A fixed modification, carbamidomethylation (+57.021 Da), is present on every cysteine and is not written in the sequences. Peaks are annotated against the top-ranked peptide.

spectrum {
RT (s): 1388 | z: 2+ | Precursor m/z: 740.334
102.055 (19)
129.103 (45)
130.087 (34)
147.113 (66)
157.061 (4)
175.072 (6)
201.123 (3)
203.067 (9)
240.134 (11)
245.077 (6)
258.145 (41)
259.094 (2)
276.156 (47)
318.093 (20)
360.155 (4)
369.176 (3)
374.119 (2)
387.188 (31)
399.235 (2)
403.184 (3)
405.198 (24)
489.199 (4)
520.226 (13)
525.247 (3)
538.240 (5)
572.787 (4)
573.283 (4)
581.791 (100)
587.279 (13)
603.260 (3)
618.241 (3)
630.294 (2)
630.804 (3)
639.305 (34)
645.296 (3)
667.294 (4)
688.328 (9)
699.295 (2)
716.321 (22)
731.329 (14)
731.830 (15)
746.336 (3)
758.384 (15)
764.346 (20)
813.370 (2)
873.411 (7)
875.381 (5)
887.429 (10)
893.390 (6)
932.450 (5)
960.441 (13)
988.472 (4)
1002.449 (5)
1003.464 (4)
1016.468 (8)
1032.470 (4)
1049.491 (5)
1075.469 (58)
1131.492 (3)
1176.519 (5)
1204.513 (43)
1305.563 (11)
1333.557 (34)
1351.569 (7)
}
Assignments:
102.055 → Imm-E
129.103 → y1-H2O
130.087 → y1-NH3
147.113 → y1
175.072 → a2
203.067 → b2
245.077 → DE internal
258.145 → y2-H2O
259.094 → EE internal
276.156 → y2
318.093 → b3
360.155 → PFD internal
374.119 → DEE internal
387.188 → y3-H2O
399.235 → IRE internal
405.198 → y3
489.199 → EPFD internal
520.226 → y4
525.247 → y8^2
538.240 → b9^2
572.787 → y9-H2O^2
573.283 → y9-NH3^2
581.791 → y9^2
587.279 → b5
618.241 → PFDEE internal
630.294 → y10-H2O^2
630.804 → y10-H2O^2 M+1
639.305 → y10^2
667.294 → y5
688.328 → a6
699.295 → b6-NH3
716.321 → b6
731.329 → p-H2O^2
731.830 → p-H2O^2 M+1
746.336 → y6-H2O
764.346 → y6
813.370 → b7
875.381 → y7-H2O
893.390 → y7
932.450 → a8
960.441 → b8
1032.470 → y8-NH3
1049.491 → y8
1075.469 → b9
1176.519 → a10
1204.513 → b10
1305.563 → a11
1333.557 → b11
Match: SDDIREPFDEEK
Conf.: near certain, 99%
Modified residues: none
Chemical formula: C62H94N16O26
Intensity explained: 90%
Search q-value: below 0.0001

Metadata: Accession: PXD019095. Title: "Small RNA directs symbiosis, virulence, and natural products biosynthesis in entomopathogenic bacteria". Sampled organism(s): Photorhabdus laumondii. Protease used: trypsin. Spectra were acquired on Q Exactive.